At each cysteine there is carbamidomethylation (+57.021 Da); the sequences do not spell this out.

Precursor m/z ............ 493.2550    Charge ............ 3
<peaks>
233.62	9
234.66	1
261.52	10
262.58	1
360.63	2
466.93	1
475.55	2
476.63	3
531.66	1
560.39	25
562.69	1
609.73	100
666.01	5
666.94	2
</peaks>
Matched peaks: 609.73 -> y10++, 666.01 -> y11++ +L, 261.52 -> b2 +FL, 233.62 -> a2
Top hit: FLVGECLVHFEK, confident
Elemental formula: C69H104N16O18S
Theoretical neutral mass: 1476.7435 Da
Share of listed intensity explained: 76%
Bonds covered: 2 of 11
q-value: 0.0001

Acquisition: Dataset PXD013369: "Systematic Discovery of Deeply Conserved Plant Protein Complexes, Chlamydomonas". The sample was sourced from Chlamydomonas reinhardtii. Co-fractionation mass spectrometry (CF-MS) of Chlamydomonas reinhardtii native protein extracts, used to find conserved plant protein complexes. Whole-organism extract of strain UTEX 90 was separated by size exclusion and by ion exchange chromatography. An attempted nuclear extract of the cell-wall-less strain UTEX 2337 was separated by size exclusion. Each fraction was analysed by LC-MS/MS. Recorded for this sample: run type: fraction series; material: whole cells; fraction: 50. Proteins were subjected to digestion with trypsin. Fragmentation used: CID. Low-resolution MS/MS; allow 0.5 m/z on fragment masses.